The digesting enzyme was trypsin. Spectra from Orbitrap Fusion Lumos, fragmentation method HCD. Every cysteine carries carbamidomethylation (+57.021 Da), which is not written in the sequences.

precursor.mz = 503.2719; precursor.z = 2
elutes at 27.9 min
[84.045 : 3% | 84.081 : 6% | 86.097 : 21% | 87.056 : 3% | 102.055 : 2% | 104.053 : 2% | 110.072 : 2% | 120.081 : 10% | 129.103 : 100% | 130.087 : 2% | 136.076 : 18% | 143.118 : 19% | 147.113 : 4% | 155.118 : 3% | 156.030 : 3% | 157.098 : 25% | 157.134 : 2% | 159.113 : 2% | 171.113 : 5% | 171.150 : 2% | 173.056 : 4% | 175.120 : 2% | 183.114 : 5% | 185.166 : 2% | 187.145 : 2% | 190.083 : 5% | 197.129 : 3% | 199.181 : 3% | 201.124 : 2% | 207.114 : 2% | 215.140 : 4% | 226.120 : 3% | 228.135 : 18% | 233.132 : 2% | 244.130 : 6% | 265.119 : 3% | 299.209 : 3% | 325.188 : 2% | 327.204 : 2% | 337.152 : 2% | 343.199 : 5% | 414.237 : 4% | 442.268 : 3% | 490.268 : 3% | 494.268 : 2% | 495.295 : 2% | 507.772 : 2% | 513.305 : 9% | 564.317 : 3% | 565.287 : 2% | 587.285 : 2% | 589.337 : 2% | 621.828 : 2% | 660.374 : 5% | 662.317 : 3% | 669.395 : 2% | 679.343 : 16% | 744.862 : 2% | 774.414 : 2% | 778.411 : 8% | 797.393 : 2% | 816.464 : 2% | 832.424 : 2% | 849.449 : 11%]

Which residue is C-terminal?
Glycine (G).

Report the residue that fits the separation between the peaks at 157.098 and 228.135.
The separation is 71.037, consistent with alanine (A) at residue mass 71.037.

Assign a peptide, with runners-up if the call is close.
GVAVDKVFNG (prob. 99%)

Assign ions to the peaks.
{"a2": 129.103, "b2": 157.098, "internal-VA-CO": 143.118, "b3": 228.135, "y6": 679.343, "y8": 849.449, "imm. F": 120.081, "y7": 778.411, "internal-DK": 244.130, "imm. K-NH3": 84.081, "y2": 190.083, "internal-VA": 171.113, "internal-VDK": 343.199, "internal-AVDK": 414.237, "y2-NH3": 173.056, "y6-NH3": 662.317, "internal-VDKV": 442.268, "internal-DKVF": 490.268, "imm. N": 87.056, "a4": 299.209, "y5": 564.317, "b7": 669.395, "y8-NH3": 832.424, "parent-H2O++": 494.268, "b4": 327.204, "b8": 816.464, "y3": 337.152}